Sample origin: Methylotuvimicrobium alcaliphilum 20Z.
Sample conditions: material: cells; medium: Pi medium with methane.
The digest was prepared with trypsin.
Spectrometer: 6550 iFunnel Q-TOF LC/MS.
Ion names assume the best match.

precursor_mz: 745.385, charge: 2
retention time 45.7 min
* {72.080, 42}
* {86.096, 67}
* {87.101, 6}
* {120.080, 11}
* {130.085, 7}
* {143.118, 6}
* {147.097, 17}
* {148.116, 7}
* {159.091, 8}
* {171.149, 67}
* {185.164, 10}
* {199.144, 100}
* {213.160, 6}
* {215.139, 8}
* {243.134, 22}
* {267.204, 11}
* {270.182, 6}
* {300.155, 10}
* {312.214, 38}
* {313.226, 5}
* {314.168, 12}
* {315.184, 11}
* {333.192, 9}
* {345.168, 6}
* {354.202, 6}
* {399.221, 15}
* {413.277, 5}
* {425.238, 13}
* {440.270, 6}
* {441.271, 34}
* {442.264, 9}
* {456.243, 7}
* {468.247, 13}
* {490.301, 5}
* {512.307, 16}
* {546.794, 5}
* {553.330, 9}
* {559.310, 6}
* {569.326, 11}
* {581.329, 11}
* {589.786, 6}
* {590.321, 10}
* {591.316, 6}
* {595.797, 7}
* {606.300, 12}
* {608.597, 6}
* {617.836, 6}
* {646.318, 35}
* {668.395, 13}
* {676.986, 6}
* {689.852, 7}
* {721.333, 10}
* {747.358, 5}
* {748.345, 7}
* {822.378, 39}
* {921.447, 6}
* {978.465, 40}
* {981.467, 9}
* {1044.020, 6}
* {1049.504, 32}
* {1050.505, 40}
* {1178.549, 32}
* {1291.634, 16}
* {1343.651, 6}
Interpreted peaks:
333.192	y2 +WK
606.300	y4 +SW
721.333	y5 +D
822.378	y6 +T
921.447	y7 +V
978.465	y8 +G
1049.504	y9 +A
1178.549	y10 +E
1291.634	y11 +I
646.318	y11++
199.144	b2 +VV
441.271	b4 +IE
512.307	b5 +A
569.326	b6 +G
668.395	b7 +V
1343.651	b12
130.085	y1-NH3
315.184	y2-H2O
171.149	a2
413.277	a4
185.164	internal VI-CO
213.160	internal VI
215.139	internal IE-CO
243.134	internal IE
314.168	internal IEA
72.080	Imm-V
86.096	Imm-L/I
159.091	Imm-W
87.101	Imm-L/I iso1
1050.505	y9 iso1
Possible identities:
#1 VVIEAGVTDSWWK (0.99)
PTMs: none | Monoisotopic mass: 1488.7613 Da | Source protein: Transketolase (tkt, G4T0K3) | Protein positions: 616-628 | Precursor neutral mass: 1488.755 Da | Residues whose order the peaks leave open: S10-W11